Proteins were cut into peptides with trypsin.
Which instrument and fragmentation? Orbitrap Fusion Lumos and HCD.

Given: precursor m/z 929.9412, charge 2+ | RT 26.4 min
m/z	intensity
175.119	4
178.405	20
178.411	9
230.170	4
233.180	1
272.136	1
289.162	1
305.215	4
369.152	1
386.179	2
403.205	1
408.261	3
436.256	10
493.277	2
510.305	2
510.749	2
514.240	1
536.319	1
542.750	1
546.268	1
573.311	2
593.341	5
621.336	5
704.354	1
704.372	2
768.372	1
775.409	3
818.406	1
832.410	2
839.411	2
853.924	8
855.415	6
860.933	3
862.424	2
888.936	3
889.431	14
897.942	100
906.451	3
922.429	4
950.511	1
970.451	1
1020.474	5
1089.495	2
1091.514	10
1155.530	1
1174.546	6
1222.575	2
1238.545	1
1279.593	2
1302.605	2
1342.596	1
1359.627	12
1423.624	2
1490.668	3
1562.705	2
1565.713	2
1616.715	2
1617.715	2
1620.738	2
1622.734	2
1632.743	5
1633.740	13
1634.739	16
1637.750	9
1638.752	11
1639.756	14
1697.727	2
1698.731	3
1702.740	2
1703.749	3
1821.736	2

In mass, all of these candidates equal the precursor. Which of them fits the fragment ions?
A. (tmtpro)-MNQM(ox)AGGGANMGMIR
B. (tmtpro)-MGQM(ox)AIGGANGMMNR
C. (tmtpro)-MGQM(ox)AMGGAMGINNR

Final answer: C, (tmtpro)-MGQM(ox)AMGGAMGINNR. How many b and y ions does each candidate match? 3 for A, 13 for B and 18 for C.

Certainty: 0.99
Identified fragments:
897.942 → p-CH4SO++
889.431 → y9+
1359.627 → y14-CH4SO+
436.256 → b1+
1091.514 → y11+
1174.546 → y12-CH4SO+
1020.474 → y10+
593.341 → a3+
621.336 → b3+
305.215 → tag ion
175.119 → y1+
408.261 → a1+
775.409 → b5-CH4SO+
906.451 → b6-CH4SO+
493.277 → b2+
573.311 → y5+
386.179 → y3-NH3+
1302.605 → y13-CH4SO+
832.410 → y8+
1279.593 → b11-CH4SO+
839.411 → b5+
704.372 → b4-CH4SO+
1222.575 → b10-CH4SO+
1423.624 → y14+
1155.530 → b9+
704.354 → y6+
272.136 → y2-NH3+
403.205 → y3+
970.451 → b6+
768.372 → b4+
1238.545 → y12+
289.162 → y2+